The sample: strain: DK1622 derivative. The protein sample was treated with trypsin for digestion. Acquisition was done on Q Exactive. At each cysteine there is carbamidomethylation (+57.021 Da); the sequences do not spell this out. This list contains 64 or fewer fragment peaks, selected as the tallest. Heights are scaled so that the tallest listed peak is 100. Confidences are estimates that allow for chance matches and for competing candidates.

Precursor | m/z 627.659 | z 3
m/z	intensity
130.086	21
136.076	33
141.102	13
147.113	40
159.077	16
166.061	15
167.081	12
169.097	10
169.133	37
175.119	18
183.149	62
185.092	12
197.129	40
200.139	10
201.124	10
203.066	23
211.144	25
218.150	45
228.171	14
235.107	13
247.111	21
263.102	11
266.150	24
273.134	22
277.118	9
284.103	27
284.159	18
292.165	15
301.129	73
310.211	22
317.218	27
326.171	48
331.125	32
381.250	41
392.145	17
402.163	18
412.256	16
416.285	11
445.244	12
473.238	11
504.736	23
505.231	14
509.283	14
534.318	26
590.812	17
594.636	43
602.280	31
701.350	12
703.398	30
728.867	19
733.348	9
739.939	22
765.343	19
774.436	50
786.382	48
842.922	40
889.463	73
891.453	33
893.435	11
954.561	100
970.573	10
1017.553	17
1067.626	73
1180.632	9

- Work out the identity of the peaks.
  147.113 y1
218.150 y2
317.218 y3
416.285 y4
703.398 y7
774.436 y8
889.463 y9
1017.553 y10
509.283 y10++
590.812 y11++
728.867 y13++
786.382 y14++
842.922 y15++
891.453 y16++
594.636 y16+++
197.129 b2
310.211 b3
701.350 b6
733.348 b13++
130.086 y1-NH3
200.139 y2-H2O
201.124 y2-NH3
169.133 a2
326.171 PLD internal
392.145 DFE internal
473.238 PLDF internal
505.231 LDFE internal
602.280 PLDFE internal
765.343 PLDFEY internal
136.076 immonium Y

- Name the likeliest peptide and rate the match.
  - VPLDFEYKDAGTEVVAK: 0.99